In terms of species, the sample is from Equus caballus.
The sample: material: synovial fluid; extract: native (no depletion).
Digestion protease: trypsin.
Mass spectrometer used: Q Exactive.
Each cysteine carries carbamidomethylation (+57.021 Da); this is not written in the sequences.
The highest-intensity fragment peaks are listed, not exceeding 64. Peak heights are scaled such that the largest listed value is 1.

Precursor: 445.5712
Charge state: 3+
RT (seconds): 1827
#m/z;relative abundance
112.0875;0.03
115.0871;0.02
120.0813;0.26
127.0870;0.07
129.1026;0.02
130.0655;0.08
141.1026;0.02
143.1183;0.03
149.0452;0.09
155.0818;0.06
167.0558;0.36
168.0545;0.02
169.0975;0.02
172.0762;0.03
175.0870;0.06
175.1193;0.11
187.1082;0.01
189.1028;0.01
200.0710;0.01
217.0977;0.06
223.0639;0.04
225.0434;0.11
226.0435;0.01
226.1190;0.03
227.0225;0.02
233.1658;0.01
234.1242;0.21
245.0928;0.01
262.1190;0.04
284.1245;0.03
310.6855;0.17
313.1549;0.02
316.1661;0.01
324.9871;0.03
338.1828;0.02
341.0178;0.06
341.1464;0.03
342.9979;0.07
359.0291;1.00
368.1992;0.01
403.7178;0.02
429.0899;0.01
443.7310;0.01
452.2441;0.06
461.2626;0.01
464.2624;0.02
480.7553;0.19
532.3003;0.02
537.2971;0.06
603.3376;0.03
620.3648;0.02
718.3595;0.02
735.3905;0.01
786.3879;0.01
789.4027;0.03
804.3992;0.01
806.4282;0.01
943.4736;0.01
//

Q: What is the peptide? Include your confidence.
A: NFIGPADAAFRR
Conf.: near certain

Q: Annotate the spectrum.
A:
mz,ion
112.09,immonium R-NH3
120.08,immonium F
175.12,y1
226.12,GPA internal
234.12,a2
245.09,b2-NH3
262.12,b2
284.12,PAD internal
310.69,y5(2+)
341.15,GPAD internal
368.20,y6(2+)
403.72,y7(2+)
443.73,y8-NH3(2+)
452.24,y8(2+)
461.26,y3-NH3
480.76,y9(2+)
532.30,y4-NH3
537.30,y10(2+)
603.34,y5-NH3
620.36,y5
718.36,y6-NH3
735.39,y6
789.40,y7-NH3
806.43,y7
943.47,y9-NH3

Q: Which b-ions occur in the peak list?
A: b2.

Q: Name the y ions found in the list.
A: y1, y5, y6, y7, y8, y9 and y10.

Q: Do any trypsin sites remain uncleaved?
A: Total missed: 1 (after R11).